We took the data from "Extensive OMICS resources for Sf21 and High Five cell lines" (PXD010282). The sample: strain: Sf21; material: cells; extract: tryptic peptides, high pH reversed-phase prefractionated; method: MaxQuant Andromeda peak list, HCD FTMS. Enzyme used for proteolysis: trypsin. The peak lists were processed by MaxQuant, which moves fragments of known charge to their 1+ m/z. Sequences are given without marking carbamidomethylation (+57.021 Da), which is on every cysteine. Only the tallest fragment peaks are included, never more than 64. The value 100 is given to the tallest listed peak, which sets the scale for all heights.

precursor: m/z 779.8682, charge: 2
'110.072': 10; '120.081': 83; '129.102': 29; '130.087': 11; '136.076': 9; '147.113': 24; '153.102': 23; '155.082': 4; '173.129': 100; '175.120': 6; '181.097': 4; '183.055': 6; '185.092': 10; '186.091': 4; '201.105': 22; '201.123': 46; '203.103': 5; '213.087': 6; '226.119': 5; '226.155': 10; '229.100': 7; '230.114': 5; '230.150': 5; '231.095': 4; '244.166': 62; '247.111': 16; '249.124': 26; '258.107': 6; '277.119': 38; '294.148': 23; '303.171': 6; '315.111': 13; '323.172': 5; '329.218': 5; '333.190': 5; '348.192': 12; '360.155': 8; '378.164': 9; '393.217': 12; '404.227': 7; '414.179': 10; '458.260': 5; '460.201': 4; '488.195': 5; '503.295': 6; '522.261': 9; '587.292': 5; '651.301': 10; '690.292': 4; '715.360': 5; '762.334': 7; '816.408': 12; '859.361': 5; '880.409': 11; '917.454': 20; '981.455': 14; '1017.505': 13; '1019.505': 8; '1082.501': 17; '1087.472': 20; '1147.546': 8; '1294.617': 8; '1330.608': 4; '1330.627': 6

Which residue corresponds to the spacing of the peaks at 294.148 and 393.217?
The two peaks differ by 99.069; this matches valine (V), residue mass 99.068.

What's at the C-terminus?
Lysine, i.e. K.

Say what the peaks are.
147.113 y1, 294.148 y2, 393.217 y3, 522.261 y4, 651.301 y5, 880.409 y7, 981.455 y8, 1082.501 y9, 201.123 b2, 348.192 b3, 129.102 y1-H2O, 130.087 y1-NH3, 230.150 y2-CH4SO, 277.119 y2-NH3, 329.218 y3-CH4SO, 458.260 y4-CH4SO, 715.360 y6-CH4SO, 762.334 y6-NH3, 816.408 y7-CH4SO, 917.454 y8-CH4SO, 1147.546 y10-CH4SO, 1294.617 y11-CH4SO, 173.129 a2, 185.092 internal TT-H2O, 203.103 internal TT, 213.087 internal ET-H2O, 230.114 internal TQ, 231.095 internal ET, 247.111 internal VM[+15.9949], 258.107 internal QE, 360.155 internal FET-H2O, 378.164 internal FET, 460.201 internal TTQE, 120.081 imm F

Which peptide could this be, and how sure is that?
SIFETTTQEEVM[+15.9949]K
Probability correct: 0.99

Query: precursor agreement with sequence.
Expected m/z 779.8689; deviation -0.9 ppm.

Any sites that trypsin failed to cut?
Missed sites: 0.